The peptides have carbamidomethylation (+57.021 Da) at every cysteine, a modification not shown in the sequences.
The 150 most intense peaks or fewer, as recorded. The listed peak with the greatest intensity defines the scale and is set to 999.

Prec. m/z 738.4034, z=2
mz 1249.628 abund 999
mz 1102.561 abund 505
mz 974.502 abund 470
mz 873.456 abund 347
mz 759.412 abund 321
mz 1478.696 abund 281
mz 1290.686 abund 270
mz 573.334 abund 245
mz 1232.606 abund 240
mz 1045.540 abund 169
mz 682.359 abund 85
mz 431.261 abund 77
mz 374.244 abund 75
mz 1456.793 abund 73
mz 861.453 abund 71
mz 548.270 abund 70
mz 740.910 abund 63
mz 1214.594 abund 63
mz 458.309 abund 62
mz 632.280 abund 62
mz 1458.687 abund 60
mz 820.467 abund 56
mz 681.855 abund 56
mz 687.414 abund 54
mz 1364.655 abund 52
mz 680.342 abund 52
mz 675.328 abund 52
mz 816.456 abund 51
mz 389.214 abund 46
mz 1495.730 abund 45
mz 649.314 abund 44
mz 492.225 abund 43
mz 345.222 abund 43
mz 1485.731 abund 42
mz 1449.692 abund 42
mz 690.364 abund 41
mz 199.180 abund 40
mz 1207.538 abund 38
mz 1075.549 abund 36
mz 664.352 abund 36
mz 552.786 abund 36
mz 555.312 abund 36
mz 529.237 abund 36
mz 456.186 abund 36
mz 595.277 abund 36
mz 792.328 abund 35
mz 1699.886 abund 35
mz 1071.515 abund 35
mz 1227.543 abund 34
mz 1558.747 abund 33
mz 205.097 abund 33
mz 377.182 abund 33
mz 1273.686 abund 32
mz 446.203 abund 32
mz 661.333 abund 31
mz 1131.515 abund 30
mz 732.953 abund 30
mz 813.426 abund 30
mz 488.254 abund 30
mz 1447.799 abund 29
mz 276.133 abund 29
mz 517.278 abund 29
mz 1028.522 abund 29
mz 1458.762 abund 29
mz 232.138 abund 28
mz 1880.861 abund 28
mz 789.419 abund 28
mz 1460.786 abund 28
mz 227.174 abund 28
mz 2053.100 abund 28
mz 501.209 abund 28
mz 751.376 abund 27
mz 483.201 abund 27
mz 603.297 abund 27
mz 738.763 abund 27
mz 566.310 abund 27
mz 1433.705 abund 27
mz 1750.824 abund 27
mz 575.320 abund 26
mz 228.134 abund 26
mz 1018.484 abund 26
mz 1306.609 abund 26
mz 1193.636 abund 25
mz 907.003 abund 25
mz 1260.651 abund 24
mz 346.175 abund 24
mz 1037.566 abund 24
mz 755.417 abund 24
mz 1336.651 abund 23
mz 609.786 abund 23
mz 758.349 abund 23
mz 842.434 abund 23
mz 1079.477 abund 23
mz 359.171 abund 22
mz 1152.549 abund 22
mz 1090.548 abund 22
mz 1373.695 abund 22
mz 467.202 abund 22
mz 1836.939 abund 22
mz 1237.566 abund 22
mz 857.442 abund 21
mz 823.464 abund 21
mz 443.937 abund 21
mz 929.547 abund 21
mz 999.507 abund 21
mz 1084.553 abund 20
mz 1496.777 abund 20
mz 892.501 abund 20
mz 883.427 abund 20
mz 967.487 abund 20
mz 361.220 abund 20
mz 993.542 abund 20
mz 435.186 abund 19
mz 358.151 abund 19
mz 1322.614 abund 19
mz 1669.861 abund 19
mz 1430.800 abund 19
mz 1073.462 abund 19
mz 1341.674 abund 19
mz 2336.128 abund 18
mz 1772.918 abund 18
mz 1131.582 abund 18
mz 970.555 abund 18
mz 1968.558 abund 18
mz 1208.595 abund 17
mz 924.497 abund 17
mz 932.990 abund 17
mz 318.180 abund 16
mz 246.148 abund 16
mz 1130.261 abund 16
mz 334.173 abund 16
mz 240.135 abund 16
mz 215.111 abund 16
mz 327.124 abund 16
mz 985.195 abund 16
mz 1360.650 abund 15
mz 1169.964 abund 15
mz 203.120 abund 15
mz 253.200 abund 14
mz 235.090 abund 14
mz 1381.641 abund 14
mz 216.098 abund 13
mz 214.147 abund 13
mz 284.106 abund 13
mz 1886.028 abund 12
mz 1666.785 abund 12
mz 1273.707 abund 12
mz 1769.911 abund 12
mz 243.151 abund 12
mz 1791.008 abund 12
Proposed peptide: LIFGATNWDLIGR [0.99]
Mods: none; Monoisotopic mass: 1474.7932 Da; Precursor mass error: -0.7 ppm; Share of listed intensity explained: 51%; Bond coverage: 11 of 12; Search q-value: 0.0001
Assigned peaks: 1249.628 y11+, 1102.561 y10+, 974.502 y8+, 873.456 y7+, 759.412 y6+, 573.334 y5+, 1232.606 y11-NH3+, 1045.540 y9+, 682.359 y12++ isotope, 431.261 b4+, 374.244 b3+, 458.309 y4+, 681.855 y12++, 389.214 internal IFGA, 345.222 y3+, 199.180 a2+, 529.237 internal NWDL, 205.097 internal FG, 377.182 internal FGAT, 276.133 internal FGA, 1028.522 y9-NH3+, 232.138 y2+, 227.174 b2+, 1084.553 y10-H2O+, 1131.582 b10+, 318.180 internal IFG, 215.111 y2-NH3+, 216.098 internal TN

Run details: Biological source: Mus musculus. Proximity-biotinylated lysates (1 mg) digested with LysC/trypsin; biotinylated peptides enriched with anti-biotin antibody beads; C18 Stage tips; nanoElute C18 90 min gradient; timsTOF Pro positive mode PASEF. Sample details: treatment: proximity-dependent biotinylation of Lima1 interactors; extract: anti-biotin antibody enrichment of biotinylated peptides. The digestion used trypsin. The instrument in this experiment was timsTOF Pro. Fragment peaks have been charge-reduced to 1+ wherever their charge could be determined.